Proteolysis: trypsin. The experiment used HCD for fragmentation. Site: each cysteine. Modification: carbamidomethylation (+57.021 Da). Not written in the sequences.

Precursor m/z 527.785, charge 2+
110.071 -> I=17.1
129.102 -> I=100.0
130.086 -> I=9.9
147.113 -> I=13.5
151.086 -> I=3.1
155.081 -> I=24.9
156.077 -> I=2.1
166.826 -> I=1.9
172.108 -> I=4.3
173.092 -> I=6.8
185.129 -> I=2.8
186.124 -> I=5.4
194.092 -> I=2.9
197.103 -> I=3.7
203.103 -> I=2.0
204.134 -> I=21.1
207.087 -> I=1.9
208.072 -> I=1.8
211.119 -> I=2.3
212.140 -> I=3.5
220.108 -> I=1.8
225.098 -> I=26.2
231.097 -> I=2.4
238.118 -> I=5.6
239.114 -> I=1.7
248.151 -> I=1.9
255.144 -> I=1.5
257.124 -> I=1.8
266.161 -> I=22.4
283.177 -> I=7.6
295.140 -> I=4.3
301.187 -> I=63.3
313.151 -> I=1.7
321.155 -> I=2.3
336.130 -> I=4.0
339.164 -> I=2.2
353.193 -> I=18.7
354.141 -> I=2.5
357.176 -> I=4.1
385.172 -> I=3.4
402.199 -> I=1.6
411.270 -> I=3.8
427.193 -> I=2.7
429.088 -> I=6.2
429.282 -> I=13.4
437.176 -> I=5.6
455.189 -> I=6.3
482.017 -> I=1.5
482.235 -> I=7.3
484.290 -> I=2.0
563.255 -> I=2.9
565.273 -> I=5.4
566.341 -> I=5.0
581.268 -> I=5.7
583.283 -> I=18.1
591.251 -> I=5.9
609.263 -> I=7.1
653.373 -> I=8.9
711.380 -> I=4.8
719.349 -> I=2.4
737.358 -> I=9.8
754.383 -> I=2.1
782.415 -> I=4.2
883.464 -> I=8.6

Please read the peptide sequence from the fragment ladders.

Charge 2+ and m/z 527.785 put the neutral mass of the precursor at 1053.555 Da.

Reading the y ions from the C-terminus, with water plus a proton (19.018) as the start:
y1 147.113: +128.095 = K
y2 204.134: +57.021 = G
y3 301.187: +97.053 = P
y4 429.282: +128.095 = K
y5 566.341: +137.059 = H
y6 653.373: +87.032 = S
y7 782.415: +129.042 = E
y8 883.464: +101.049 = T
MH+ minus the last y ion: 171.10 = K with the terminal +43.01

b series, read from the N-terminus, beginning at a proton (1.007):
b1 172.108: +171.101 = K with the terminal +43.01
b3 402.199: +230.091 = a gap, perhaps E + T, or M + V
b(n) 754.383: +352.184 = a stretch of undetermined residues
From the end of the b ladder to the whole peptide (MH+, less water): 282.17 = a stretch of undetermined residues

Assigned peptide (carb)-KTESHKPGK, theoretical mass 1053.557 Da.

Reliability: 99%
Fragment matches:
y1-H2O+: 129.102
y3+: 301.187
y2+: 204.134
internal-SHK: 353.193
immonium H: 110.071
y1+: 147.113
y4+: 429.282
y1-NH3+: 130.086
b6-NH3+: 737.358
y6+: 653.373
y8+: 883.464
y3-H2O+: 283.177
internal-ESHK: 482.235
b5-NH3+: 609.263
internal-TESH: 455.189
y2-H2O+: 186.124
y5+: 566.341
b1+: 172.108
y7+: 782.415
internal-ESH-H2O: 336.130
y4-H2O+: 411.270
b3-NH3+: 385.172
internal-ESH: 354.141
b6+: 754.383
b3+: 402.199
b2-H2O+: 255.144